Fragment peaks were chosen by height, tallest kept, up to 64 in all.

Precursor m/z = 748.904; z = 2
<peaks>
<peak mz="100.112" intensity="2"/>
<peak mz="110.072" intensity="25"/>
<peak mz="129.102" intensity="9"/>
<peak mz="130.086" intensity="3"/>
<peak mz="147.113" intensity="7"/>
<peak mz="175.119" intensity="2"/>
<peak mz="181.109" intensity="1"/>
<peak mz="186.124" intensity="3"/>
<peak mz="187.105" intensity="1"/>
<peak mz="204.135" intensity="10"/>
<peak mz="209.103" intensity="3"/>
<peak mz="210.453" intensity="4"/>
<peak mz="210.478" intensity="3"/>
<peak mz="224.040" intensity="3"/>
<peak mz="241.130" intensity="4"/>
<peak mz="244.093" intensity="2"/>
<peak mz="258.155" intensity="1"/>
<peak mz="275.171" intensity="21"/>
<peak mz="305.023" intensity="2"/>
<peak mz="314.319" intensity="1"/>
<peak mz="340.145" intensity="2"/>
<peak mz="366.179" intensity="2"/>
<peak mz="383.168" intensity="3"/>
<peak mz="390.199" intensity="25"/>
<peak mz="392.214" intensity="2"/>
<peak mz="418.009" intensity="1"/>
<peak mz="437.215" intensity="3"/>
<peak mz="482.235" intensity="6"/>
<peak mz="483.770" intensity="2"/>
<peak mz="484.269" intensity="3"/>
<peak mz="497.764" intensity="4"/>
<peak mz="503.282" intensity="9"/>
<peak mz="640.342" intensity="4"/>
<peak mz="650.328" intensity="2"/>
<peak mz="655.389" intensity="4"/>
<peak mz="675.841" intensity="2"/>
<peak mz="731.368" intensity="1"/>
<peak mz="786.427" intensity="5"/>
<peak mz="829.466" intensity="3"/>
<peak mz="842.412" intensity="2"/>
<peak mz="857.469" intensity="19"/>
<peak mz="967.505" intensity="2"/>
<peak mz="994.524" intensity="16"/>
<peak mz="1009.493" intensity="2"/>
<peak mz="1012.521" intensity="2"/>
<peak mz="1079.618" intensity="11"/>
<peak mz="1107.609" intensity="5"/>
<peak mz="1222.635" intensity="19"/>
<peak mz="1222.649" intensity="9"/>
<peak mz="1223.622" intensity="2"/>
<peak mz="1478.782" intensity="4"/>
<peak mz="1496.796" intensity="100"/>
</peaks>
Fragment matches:
110.072  imm(H)
129.102  y(1)-H2O
130.086  y(1)-NH3
147.113  y(1)
181.109  int. AH-CO
186.124  y(2)-H2O
187.105  y(2)-NH3
204.135  y(2)
209.103  int. AH
241.130  b(2)-NH3
244.093  int. DAG
258.155  b(2)
275.171  y(3)
340.145  int. MAH
366.179  int. HID
390.199  y(4)
437.215  int. AHID
497.764  b(9)++
503.282  y(5)
640.342  y(6)
655.389  b(6)
786.427  b(7)
829.466  a(8)
842.412  y(8)
857.469  b(8)
994.524  b(9)
1012.521  y(10)
1079.618  a(10)
1107.609  b(10)
1222.635  b(11)
1496.796  p
Proposed peptides:
* TRNIGIMAHIDAGK 99%
Mods: none
Elemental formula: C63H109N21O19S
Calculated monoisotopic mass: 1495.7929 Da
Share of listed intensity explained: 85%
Cleavages seen: 10 of 13
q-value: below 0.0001
Protein's organism: Bacillus subtilis

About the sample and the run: The sample under study is from Bacillus subtilis subsp. subtilis str. 168. Recorded for this sample: strain: 168. Digest: trypsin. Instrument | Q Exactive.